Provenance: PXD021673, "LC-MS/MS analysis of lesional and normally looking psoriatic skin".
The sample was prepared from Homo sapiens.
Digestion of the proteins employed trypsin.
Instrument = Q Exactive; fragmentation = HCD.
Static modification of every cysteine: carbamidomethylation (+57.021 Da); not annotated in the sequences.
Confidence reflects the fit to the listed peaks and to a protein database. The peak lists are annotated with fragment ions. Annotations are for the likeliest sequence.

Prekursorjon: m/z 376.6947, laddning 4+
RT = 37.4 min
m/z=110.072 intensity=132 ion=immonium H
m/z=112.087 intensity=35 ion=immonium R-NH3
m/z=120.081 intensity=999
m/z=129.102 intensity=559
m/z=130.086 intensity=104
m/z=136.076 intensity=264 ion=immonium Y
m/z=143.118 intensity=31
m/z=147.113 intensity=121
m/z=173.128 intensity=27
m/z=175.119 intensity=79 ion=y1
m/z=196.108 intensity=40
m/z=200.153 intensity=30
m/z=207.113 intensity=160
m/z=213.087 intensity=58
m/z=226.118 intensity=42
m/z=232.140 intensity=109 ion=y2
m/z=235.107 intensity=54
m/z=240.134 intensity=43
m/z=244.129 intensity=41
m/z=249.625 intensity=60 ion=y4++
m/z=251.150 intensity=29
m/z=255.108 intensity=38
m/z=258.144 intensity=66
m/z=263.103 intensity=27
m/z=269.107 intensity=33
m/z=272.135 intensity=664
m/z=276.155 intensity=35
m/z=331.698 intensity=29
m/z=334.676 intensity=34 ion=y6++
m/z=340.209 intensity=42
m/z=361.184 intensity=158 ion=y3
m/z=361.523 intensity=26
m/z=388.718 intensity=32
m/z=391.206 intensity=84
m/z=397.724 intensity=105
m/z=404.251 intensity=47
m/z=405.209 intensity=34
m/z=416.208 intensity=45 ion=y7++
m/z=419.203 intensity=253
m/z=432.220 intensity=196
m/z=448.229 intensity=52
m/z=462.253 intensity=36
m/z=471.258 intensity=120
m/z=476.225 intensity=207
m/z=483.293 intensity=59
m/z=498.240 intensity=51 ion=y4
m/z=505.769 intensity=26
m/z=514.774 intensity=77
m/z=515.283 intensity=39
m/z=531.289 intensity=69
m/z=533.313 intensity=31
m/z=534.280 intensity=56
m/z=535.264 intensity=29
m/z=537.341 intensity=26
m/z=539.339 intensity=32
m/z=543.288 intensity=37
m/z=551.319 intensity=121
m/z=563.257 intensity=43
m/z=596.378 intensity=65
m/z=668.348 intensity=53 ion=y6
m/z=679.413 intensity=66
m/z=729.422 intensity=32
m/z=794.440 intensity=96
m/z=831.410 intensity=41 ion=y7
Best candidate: YKMHLYGLHEGR
Est. probability: 99%
Next best: n/a
Elemental formula: C68H102N20O17S | Monoisotopic mass: 1502.7453 Da | Precursor mass error: +2.9 ppm | Bond coverage: 6 of 11 | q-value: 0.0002 | Protein match: Tenascin-X (TNXB, P22105) | Taxon: Homo sapiens | Precursor neutral mass: 1502.750 Da | Order not fixed by the main ion series: Y1-L5, G7-L8